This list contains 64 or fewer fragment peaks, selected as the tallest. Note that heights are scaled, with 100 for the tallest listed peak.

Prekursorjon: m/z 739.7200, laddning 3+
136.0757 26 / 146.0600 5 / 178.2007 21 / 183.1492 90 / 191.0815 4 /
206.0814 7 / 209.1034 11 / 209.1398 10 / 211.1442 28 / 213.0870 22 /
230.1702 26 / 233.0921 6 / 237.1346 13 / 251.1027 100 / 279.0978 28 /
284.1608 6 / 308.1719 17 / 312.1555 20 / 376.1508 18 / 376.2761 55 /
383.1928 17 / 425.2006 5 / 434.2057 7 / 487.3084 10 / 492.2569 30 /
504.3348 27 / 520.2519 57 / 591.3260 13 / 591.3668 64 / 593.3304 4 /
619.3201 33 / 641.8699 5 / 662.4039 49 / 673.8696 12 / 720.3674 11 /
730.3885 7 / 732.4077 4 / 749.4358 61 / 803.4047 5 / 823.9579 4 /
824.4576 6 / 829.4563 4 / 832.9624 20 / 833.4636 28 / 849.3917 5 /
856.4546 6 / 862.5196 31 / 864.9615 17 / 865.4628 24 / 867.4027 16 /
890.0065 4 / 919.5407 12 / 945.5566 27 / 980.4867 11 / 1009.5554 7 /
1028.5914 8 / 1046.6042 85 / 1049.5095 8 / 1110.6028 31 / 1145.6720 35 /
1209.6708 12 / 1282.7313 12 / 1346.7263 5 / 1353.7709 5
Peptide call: DYPLPDVAHVTM(+15.99)LSASQK(+229.16)
Chance of being right: 0.99
Runners-up: none
Formula: C95[13C]4H158N23[15N]O31S; Error: +1.4 ppm; Explained intensity: 85%; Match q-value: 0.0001
Peak assignments: 136.0757 immonium Y, 183.1492 internal PL-CO, 209.1034 internal AH, 209.1398 internal HV-CO, 211.1442 internal PL, 213.0870 internal PD, 230.1702 cleaved tag, 237.1346 internal HV, 251.1027 a2, 279.0978 b2, 308.1719 internal VAH, 312.1555 internal PDV, 376.1508 b3, 376.2761 y1, 383.1928 internal PDVA, 487.3084 y2-NH3, 504.3348 y2, 520.2519 internal PDVAH, 591.3668 y3, 593.3304 internal PLPDVA, 619.3201 internal PDVAHV, 641.8699 y10-CH4SO++, 662.4039 y4, 673.8696 y10++, 732.4077 y5-NH3, 749.4358 y5, 832.9624 y14-CH4SO++, 833.4636 y14-CH4SO++ 13C, 856.4546 y14-NH3++, 862.5196 y6, 864.9615 y14++, 865.4628 y14++ 13C, 945.5566 y7-CH4SO, 1009.5554 y7, 1046.6042 y8-CH4SO, 1110.6028 y8, 1145.6720 y9-CH4SO, 1209.6708 y9, 1282.7313 y10-CH4SO, 1346.7263 y10, 1353.7709 y11-CH4SO

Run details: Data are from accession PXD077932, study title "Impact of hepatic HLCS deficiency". This sample is of Mus musculus origin. Conditions of this sample: run type: fraction series; material: liver; genotype: Hlcs floxed; time: 24 h fasted; tmt mix: eGFP-injected control and iCre-injected Hlcs liver knockout; fraction: 1. Protein digestion was performed with trypsin. MS instrument: Orbitrap Fusion Lumos | fragmentation: HCD.